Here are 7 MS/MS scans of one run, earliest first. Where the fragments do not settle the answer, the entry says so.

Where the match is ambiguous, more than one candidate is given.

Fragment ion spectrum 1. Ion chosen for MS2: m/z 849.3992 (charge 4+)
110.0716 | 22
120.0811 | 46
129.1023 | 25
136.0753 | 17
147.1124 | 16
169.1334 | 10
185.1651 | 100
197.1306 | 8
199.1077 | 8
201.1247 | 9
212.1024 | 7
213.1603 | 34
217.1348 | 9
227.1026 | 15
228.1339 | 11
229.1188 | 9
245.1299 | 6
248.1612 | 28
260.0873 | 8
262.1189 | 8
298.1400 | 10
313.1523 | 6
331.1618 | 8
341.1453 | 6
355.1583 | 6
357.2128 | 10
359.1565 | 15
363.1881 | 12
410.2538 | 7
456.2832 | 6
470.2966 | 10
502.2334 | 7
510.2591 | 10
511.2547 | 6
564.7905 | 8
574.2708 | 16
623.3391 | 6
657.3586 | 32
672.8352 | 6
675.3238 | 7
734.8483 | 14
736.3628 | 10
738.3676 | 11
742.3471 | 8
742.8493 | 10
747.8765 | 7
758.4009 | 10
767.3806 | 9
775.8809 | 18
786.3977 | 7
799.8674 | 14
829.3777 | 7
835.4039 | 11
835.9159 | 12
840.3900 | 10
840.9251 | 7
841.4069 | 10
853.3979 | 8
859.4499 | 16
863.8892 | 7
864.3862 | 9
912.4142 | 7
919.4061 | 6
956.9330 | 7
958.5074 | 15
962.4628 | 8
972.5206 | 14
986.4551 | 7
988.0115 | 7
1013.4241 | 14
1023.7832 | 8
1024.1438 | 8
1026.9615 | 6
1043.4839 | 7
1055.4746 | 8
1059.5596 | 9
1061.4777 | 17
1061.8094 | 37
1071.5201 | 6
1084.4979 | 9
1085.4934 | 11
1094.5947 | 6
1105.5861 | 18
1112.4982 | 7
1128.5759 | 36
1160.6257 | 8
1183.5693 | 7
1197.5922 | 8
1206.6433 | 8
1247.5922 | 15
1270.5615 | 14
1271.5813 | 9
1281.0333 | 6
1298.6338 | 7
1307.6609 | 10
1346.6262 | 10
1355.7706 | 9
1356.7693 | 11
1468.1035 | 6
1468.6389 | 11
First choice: LVGGPSTNEGRVEVFHN(+0.98)GVWGSVC(+57.02)DDLFDTK via the M+2 peak [0.45]; else LVGGPSTN(+0.98)EGRVEVFHNGVWGSVC(+57.02)DDLFDTK via the M+2 peak [0.40]
Interpreted peaks, assuming the first: y1 at 147.1124; y2 at 248.1612; y3 at 363.1881; y4 at 510.2591; y5 at 623.3391; y6 at 738.3676; y7 at 853.3979; y8 at 1013.4241; y9 at 1112.4982; y14²⁺ at 799.8674; b2 at 213.1603; y1-H2O at 129.1023; a2 at 185.1651; internal GGP at 212.1024; immonium H at 110.0716; immonium F at 120.0811

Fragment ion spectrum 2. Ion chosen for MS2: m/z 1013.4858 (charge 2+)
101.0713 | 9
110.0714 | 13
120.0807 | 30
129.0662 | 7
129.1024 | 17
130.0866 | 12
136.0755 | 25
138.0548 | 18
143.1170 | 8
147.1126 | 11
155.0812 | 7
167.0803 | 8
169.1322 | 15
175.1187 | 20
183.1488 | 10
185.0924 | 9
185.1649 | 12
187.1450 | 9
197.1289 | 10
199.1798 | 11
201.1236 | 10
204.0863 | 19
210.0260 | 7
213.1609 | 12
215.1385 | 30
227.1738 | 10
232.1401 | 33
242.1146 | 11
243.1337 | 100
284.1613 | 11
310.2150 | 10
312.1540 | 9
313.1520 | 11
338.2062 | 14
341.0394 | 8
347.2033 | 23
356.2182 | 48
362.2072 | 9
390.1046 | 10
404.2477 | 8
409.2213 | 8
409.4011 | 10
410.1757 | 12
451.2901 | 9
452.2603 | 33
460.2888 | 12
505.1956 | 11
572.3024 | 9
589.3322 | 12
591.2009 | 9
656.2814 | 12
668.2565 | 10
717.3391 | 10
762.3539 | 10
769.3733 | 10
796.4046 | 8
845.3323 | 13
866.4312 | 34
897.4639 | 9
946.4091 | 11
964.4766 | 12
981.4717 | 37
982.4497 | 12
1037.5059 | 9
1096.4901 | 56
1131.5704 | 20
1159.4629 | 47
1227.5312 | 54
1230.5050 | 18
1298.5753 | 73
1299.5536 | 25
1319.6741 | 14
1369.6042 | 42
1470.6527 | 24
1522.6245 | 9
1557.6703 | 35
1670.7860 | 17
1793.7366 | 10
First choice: none found

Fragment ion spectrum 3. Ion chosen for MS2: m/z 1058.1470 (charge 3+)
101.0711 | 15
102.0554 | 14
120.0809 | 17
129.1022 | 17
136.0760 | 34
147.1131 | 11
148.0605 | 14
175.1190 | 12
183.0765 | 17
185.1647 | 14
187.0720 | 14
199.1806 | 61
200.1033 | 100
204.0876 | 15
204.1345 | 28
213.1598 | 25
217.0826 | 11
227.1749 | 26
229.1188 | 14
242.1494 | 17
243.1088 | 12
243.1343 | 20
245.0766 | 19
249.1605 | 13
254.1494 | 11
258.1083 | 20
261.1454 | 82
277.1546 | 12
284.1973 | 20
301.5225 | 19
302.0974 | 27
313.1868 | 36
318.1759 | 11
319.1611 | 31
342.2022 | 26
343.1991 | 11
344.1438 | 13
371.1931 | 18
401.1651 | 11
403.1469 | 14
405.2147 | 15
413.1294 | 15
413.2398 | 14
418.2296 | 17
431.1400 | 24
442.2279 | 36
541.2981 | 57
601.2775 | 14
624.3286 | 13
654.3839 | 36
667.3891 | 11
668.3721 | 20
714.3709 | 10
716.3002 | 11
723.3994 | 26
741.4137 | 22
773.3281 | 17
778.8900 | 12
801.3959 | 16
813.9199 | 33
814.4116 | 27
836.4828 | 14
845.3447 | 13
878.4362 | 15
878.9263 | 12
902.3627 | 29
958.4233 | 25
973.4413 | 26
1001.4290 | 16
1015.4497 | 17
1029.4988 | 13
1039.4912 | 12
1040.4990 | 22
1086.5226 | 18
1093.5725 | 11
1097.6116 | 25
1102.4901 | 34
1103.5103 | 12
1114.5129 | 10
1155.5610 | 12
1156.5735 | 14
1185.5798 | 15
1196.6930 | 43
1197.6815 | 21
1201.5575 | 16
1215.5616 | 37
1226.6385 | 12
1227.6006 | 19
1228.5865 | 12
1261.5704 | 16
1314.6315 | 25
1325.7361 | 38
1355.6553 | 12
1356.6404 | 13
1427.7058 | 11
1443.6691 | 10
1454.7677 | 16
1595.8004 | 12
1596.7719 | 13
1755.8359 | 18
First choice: ILGEATM(+15.99)YADNIDTEYEADMELHLVN(+0.98)GK [0.85]
Modified residues: oxidation on M7 and deamidation on N26 | Residues the ladder does not order: A5-Y16, D19-L22, H23-L24
Interpreted peaks: y1 at 147.1131; y2 at 204.1345; y3 at 319.1611; y4 at 418.2296; y6 at 668.3721; y10 at 1156.5735; y11 at 1227.6006; y12 at 1356.6404; b2 at 227.1749; b3 at 284.1973; b4 at 413.2398; y1-H2O at 129.1022; a2 at 199.1806; immonium E at 102.0554; immonium Y at 136.0760

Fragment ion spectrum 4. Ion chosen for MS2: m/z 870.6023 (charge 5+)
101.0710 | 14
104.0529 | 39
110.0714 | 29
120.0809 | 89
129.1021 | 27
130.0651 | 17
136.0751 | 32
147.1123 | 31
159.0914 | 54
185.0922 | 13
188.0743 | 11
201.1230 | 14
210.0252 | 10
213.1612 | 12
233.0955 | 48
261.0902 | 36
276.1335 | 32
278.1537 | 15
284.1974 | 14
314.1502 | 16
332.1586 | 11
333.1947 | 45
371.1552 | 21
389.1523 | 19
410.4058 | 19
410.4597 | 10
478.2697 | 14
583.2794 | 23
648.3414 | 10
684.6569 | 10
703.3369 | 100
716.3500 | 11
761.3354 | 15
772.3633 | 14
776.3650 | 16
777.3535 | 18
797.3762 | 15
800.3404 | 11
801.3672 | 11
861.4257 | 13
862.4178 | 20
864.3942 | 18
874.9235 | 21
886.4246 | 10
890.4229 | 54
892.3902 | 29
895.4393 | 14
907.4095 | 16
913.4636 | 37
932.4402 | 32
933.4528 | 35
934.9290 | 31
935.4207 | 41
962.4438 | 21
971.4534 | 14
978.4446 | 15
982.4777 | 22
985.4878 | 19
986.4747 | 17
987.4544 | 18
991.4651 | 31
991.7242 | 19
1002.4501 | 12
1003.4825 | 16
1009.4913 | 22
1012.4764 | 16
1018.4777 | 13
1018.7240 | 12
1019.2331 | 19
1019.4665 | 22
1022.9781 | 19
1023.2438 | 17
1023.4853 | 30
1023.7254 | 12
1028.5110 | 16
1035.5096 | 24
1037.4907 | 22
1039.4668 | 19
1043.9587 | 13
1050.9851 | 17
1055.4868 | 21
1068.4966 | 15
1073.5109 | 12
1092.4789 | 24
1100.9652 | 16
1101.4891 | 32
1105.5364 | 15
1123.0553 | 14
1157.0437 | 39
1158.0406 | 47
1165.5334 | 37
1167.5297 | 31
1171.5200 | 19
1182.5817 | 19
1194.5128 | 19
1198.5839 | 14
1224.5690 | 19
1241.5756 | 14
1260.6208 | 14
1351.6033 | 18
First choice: MEQNYDREEEAGTPTHVVNWVN(+0.98)GVLQGEHDPIPGTDWK [0.75]; else MEQNYDREEEAGTPTHVVNWVNGVLQ(+0.98)GEHDPIPGTDWK [0.10]
Protein match: Calponin-homology (CH) domain-containing protein (DPMN_010357, A0A9D4S1G5)
Interpreted peaks, assuming the first: y1 at 147.1123; y2 at 333.1947; y6 at 703.3369; y8 at 913.4636; y9 at 1028.5110; y10²⁺ at 583.2794; y12 at 1351.6033; y16²⁺ at 874.9235; y17²⁺ at 932.4402; y27³⁺ at 985.4878; b2 at 261.0902; b3 at 389.1523; b18²⁺ at 1043.9587; b19²⁺ at 1100.9652; y1-H2O at 129.1021; y20-H2O²⁺ at 1123.0553; b19-NH3²⁺ at 1092.4789; a2 at 233.0955; internal PGTD at 371.1552; internal PTHVVN at 648.3414; immonium Q at 101.0710; immonium M at 104.0529; immonium H at 110.0714; immonium Y at 136.0751; immonium W at 159.0914

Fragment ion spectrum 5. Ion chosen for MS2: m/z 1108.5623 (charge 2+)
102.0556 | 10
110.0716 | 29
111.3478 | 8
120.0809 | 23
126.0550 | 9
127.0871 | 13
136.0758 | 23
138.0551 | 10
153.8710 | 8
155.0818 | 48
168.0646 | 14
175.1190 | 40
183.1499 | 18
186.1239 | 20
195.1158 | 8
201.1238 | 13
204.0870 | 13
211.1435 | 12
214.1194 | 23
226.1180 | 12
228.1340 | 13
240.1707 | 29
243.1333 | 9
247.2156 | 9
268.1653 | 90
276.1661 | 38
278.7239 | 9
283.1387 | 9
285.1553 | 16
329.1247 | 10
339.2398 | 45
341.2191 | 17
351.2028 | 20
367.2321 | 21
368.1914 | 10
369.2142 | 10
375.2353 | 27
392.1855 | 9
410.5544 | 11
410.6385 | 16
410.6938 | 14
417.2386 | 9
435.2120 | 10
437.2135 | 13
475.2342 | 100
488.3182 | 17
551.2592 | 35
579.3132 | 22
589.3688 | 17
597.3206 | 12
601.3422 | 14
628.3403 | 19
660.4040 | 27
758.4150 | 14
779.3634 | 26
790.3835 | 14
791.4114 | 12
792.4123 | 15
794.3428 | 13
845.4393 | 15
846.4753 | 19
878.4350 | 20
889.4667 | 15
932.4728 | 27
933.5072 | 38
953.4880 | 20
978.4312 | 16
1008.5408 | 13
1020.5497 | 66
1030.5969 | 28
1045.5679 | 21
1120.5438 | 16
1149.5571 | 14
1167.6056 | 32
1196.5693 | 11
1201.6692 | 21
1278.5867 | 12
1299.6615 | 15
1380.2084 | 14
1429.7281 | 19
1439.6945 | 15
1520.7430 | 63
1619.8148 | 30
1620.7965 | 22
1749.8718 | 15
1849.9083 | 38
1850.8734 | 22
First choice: GPLVTEVHT(+27.99)SFSSWATLVTR [0.50]; else GPLVTEVHTS(+27.99)FSSWATLVTR [0.40]
Too few site-determining ions to place the modification firmly.
Protein match: alpha-mannosidase (DPMN_035724, A0A9D4M9P2)
Interpreted peaks, assuming the first: y1 at 175.1190; y2 at 276.1661; y3 at 375.2353; y4 at 488.3182; y5 at 589.3688; y6 at 660.4040; y7 at 846.4753; y8 at 933.5072; y9 at 1020.5497; y10 at 1167.6056; y13 at 1520.7430; y14 at 1619.8148; y16 at 1849.9083; b2 at 155.0818; b3 at 268.1653; b4 at 367.2321; b6 at 597.3206; b6-H2O at 579.3132; a2 at 127.0871; a3 at 240.1707; a4 at 339.2398; internal PL-CO at 183.1499; internal VT at 201.1238; internal PL at 211.1435; immonium E at 102.0556; immonium H at 110.0716; immonium F at 120.0809

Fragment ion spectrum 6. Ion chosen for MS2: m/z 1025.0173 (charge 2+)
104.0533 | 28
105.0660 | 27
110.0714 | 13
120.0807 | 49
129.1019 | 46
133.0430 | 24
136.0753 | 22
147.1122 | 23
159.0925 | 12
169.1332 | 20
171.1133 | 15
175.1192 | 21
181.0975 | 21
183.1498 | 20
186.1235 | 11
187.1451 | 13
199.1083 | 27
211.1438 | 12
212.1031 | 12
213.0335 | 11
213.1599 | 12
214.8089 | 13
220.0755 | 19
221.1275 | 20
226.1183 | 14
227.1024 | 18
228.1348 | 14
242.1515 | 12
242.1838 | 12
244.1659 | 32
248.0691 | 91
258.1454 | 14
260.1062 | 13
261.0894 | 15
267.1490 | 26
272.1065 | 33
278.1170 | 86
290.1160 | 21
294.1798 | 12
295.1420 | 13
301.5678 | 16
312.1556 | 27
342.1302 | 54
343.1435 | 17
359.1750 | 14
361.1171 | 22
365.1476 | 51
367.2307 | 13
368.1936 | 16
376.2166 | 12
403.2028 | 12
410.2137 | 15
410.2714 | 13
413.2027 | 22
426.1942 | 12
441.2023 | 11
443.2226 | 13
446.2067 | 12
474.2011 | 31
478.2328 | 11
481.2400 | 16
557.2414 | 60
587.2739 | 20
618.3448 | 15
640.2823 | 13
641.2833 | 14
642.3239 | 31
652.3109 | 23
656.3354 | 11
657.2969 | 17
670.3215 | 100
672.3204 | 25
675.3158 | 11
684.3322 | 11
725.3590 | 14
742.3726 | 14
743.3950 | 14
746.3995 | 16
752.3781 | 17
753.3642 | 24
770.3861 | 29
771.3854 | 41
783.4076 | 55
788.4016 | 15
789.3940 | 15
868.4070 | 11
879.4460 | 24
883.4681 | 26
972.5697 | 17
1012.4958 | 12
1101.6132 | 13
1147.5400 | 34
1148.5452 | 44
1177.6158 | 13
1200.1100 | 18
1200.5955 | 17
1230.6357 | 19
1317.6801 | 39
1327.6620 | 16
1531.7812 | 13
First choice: ASMINGTLLPVDGGMIISC(+57.02)V via the M+1 peak [0.90]
Modified residues: carbamidomethylation on C19 | Protein match: L-xylulose reductase (DPMN_032553, A0A9D4M232) | Residues the ladder does not order: A1-M3, G6-T7, P10-I16, C19-V20
Interpreted peaks: y2 at 278.1170; y3 at 365.1476; y4 at 478.2328; y11 at 1147.5400; y15 at 1531.7812; b3 at 290.1160; b4 at 403.2028; b7 at 675.3158; b8 at 788.4016; y2-H2O at 260.1062; b3-H2O at 272.1065; b6-NH3 at 557.2414; b7-H2O at 657.2969; b8-H2O at 770.3861; b8-NH3 at 771.3854; b9-H2O at 883.4681; internal PVD at 312.1556; internal MIN at 359.1750; internal DGGM at 361.1171; internal SMIN at 446.2067; immonium M at 104.0533; immonium C(cam) at 133.0430; y11 M+1 at 1148.5452

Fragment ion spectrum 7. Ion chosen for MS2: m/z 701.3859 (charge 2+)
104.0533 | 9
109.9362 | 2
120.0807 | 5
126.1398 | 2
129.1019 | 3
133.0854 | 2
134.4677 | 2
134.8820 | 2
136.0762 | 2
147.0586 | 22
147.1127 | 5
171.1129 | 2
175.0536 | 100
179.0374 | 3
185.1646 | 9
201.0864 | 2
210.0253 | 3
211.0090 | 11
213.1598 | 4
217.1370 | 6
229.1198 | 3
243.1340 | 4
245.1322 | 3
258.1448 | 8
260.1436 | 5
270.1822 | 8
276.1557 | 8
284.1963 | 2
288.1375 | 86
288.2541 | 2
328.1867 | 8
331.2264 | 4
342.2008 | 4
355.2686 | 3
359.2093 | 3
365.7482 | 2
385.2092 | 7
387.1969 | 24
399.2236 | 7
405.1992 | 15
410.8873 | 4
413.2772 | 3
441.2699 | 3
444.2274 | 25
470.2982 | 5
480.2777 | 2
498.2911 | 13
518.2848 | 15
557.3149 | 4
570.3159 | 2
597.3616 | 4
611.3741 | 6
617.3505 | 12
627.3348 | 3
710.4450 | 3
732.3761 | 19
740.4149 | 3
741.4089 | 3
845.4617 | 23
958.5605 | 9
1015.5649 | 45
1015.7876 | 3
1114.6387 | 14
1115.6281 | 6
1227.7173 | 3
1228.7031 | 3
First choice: (+43.01)-MLVGLIDIIDEK [0.90]
Modified residues: carbamylation on the N-terminus | Protein match: N-acetyltransferase domain-containing protein (DPMN_172686, A0A9D4E2R4) | Residues the ladder does not order: I8-D10
Interpreted peaks: y1 at 147.1127; y2 at 276.1557; y5 at 617.3505; y6 at 732.3761; y7 at 845.4617; y9 at 1015.5649; y10 at 1114.6387; y11 at 1227.7173; b1 at 175.0536; b2 at 288.1375; b4 at 444.2274; b5 at 557.3149; y1-H2O at 129.1019; y2-H2O at 258.1448; a1 at 147.0586; a2 at 260.1436; a3 at 359.2093; internal GL at 171.1129; internal LV-CO at 185.1646; internal LV at 213.1598; internal ID at 229.1198; internal LVG at 270.1822; internal GLI at 284.1963; internal LID at 342.2008; internal GLID at 399.2236; immonium M at 104.0533

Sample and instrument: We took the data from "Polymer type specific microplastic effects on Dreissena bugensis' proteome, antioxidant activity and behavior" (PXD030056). Taxonomy: Dreissena rostriformis bugensis. Sample conditions: material: digestive gland. Digestion: trypsin. The peptides were measured on Q Exactive HF-X.